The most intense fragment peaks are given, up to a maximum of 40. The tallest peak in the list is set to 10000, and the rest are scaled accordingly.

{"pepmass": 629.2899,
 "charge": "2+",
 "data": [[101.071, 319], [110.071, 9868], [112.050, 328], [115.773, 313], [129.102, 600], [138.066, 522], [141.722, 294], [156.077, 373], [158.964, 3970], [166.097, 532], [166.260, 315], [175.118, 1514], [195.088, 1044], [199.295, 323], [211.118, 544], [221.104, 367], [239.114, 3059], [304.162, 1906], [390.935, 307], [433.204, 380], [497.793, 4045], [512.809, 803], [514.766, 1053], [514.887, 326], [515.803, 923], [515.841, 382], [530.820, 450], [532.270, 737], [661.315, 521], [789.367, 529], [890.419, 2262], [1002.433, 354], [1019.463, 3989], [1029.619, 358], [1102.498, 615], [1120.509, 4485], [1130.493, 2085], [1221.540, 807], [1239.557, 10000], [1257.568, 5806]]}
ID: HTETQEVEER [high]
Mods: none
Precursor mass error: +1.5 ppm
Intensity explained: 55%
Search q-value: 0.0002
From protein: Uncharacterized protein (NVIE_004960, A0A060HM89)
Protein positions: 56-65
Protein's organism: Nitrososphaera viennensis
Measured neutral mass: 1256.565 Da
Stretches of unproven order: none
Fragment matches:
101.07 immonium Q
110.07 immonium H
175.12 y1
211.12 a2
221.10 b2-H2O
239.11 b2
304.16 y2
433.20 y3
532.27 y4
661.32 y5
789.37 y6
890.42 y7
1002.43 y8-NH3
1019.46 y8
1102.50 y9-H2O
1120.51 y9
1257.57 parent

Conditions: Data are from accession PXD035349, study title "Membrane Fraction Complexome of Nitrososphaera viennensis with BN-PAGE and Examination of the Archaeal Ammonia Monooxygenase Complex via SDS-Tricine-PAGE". Taxonomy: Nitrososphaera viennensis EN76. Conditions of this sample: strain: EN76; material: membrane fraction; medium: freshwater medium with ammonium chloride and pyruvate; setting: continuous bioreactor culture; extract: n-dodecyl-beta-D-maltoside solubilised membrane proteins, gel bands. The digestion used trypsin. Source instrument: Q Exactive HF. Processing: isotope clusters collapsed and converted to charge 1; other peaks left as measured.